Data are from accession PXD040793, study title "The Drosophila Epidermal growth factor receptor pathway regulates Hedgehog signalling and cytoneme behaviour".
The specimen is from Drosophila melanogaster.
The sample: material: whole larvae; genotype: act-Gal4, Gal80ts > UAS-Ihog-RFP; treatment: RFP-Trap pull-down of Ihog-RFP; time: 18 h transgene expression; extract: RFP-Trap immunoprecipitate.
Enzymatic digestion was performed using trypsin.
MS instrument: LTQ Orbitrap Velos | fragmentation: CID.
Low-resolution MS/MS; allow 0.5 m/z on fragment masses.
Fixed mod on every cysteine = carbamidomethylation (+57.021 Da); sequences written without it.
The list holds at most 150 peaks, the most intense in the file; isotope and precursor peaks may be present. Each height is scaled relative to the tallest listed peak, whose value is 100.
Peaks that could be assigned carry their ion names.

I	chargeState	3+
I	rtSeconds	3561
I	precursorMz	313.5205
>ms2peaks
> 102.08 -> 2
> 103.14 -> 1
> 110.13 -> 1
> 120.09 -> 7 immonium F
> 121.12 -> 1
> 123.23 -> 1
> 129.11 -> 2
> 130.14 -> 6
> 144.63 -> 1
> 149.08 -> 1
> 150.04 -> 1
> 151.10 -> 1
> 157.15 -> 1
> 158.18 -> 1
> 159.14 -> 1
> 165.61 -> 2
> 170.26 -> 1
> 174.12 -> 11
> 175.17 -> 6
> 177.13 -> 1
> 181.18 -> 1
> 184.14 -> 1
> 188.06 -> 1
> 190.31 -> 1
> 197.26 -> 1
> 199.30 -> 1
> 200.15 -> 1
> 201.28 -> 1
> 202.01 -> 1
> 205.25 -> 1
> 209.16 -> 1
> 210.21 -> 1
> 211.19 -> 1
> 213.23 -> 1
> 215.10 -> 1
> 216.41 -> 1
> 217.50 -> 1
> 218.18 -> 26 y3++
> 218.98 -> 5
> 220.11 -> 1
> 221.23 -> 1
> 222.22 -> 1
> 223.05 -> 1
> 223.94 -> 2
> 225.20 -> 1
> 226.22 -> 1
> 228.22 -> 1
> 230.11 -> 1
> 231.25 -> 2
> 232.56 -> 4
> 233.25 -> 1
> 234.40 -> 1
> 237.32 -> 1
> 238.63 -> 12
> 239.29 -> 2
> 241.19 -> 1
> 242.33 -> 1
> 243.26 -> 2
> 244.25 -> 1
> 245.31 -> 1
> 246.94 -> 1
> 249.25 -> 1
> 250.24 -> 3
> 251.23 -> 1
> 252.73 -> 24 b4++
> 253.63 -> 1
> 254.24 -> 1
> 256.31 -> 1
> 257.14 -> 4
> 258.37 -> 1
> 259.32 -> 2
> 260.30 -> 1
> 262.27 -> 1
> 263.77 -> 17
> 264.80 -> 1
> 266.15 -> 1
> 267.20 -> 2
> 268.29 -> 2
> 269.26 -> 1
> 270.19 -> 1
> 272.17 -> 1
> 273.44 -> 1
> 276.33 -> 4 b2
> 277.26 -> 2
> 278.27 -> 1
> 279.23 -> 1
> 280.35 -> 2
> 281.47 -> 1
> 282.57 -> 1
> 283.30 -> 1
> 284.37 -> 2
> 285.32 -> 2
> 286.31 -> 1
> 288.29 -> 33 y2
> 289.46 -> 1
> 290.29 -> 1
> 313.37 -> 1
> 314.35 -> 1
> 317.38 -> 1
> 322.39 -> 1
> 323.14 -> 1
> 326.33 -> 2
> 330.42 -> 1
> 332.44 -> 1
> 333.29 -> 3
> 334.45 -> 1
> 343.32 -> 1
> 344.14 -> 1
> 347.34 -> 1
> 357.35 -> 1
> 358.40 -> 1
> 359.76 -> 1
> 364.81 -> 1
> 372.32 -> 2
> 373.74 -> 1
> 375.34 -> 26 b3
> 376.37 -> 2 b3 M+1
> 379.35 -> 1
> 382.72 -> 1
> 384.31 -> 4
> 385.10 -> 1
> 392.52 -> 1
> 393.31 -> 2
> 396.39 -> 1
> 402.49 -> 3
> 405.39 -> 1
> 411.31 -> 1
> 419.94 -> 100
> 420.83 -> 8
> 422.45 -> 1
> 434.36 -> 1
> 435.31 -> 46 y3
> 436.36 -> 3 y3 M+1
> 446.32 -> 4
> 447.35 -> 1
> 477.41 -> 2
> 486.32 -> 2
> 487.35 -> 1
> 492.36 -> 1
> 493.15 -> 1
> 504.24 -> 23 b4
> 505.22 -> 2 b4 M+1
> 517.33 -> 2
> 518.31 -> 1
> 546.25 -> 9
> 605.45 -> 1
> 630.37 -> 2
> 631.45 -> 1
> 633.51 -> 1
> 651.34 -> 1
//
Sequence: KFVEFIR
Estimated probability: 0.99
Modifications: none | Molecular formula: C46H71N11O10 | Calculated mass: 937.5385 Da | Error: +1.2 ppm | Intensity explained: 38% | Observed mass: 937.540 Da